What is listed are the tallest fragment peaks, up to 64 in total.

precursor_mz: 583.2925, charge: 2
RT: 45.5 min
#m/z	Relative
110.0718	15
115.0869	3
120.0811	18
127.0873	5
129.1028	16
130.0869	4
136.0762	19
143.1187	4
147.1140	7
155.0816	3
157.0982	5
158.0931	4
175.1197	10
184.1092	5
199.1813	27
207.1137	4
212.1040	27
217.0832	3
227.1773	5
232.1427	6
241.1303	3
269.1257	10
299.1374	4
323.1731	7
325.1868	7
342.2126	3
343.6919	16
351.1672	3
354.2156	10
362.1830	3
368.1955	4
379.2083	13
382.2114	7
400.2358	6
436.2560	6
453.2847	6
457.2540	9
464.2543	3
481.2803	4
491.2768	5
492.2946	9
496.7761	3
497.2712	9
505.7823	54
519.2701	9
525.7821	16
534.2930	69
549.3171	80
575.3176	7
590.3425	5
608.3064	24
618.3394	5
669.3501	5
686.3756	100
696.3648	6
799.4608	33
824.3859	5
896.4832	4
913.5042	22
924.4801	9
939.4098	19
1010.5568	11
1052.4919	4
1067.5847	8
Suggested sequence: IIDTDPNSYK
ID confidence: 0.85
Also possible: none
Modified residues: none | Calculated mass: 1164.5663 Da | Precursor error: +3.6 ppm | Cleavages seen: 5 of 9 | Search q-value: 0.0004 | From protein: Mitochondrial import inner membrane translocase subunit TIM50 (TIM50, Q02776) | Residues: 291-300 | Protein's organism: Saccharomyces cerevisiae | Observed mass: 1164.570 Da | Termini: one end was not made by the enzyme | Order not shown by the fragments: T4-D5, P6-Y9
Fragment matches:
129.1028	y1-H2O
130.0869	y1-NH3
136.0762	imm(Y)
147.1140	y1
199.1813	a2
227.1773	b2
608.3064	y5
824.3859	y7
939.4098	y8
1052.4919	y9

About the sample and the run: Organism(s): Saccharomyces cerevisiae. Sample details: material: mitochondria; genotype: fmp40 deletion; method: Orbitrap Exploris 480, DDA positive mode. The peptides come from proteins digested with trypsin. Method used for fragmentation: HCD.